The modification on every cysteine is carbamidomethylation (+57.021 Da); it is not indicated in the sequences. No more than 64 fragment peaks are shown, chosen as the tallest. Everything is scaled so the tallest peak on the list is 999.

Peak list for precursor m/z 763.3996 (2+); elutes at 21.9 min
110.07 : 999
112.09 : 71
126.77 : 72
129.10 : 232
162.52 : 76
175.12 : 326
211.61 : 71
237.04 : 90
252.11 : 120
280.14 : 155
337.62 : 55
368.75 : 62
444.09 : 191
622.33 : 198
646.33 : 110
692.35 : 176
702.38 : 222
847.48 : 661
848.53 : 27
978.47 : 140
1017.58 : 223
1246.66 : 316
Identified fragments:
175.12,y1 +R
847.48,y8
1017.58,y10 +AV
1246.66,y12 +ND
692.35,y13++ +H
280.14,b3 +AAH
252.11,int HN
110.07,immonium H
112.09,immonium R-NH3
Putative peptide: AAHNDAVGPYKGGIR (90%)
PTMs: none
Elemental formula: C66H104N22O20
Source protein: Glutamate dehydrogenase (HMPREF9195_02299, A0AA87NKC4)

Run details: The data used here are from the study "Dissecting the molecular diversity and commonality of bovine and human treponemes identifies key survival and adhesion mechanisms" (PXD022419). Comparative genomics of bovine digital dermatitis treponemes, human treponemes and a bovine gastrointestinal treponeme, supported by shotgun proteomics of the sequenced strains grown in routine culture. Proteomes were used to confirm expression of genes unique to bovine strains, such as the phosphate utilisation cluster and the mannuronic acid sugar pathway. Experimental condition: material: cell pellet. Digestion: trypsin. Acquired on Q Exactive.